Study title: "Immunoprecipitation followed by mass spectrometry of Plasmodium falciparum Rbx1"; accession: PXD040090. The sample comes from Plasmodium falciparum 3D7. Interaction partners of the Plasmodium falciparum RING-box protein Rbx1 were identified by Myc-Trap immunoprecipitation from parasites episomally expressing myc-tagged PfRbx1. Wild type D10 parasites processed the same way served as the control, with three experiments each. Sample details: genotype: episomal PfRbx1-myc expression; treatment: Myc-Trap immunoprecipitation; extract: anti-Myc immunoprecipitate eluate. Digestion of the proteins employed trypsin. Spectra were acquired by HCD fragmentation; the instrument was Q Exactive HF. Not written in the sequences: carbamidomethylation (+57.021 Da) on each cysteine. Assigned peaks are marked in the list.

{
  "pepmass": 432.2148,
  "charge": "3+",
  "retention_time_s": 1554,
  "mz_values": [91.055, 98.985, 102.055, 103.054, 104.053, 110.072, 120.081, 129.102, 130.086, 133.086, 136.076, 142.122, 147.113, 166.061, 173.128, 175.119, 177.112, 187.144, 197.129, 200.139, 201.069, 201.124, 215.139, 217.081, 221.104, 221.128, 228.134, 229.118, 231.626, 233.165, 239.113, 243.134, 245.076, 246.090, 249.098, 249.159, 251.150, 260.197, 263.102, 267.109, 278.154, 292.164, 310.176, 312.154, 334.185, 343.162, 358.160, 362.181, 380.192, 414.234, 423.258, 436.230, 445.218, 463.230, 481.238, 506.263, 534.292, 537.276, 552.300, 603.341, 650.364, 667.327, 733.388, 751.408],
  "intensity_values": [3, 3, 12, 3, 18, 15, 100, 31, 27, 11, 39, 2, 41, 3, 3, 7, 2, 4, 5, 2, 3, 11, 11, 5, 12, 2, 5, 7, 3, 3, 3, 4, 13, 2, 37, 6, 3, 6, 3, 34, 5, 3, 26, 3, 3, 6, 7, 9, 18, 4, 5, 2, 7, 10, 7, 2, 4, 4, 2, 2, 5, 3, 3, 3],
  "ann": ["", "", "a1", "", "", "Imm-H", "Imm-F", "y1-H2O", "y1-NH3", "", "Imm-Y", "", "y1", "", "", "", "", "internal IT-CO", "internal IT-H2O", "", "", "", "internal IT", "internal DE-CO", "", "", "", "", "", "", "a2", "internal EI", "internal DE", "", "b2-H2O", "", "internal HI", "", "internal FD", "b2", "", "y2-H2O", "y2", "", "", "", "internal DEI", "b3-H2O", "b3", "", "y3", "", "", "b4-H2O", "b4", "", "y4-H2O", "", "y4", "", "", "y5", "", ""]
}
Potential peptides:
1. EHITFDEIYK (confidence 0.99)
Modifications: none
Molecular formula: C60H87N13O19
Monoisotopic mass: 1293.6241 Da
Share of listed intensity explained: 74%
Bonds covered: 8 of 9
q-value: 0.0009
Species: Plasmodium falciparum
Precursor neutral mass: 1293.623 Da
Order not fixed by the main ion series: E1-H2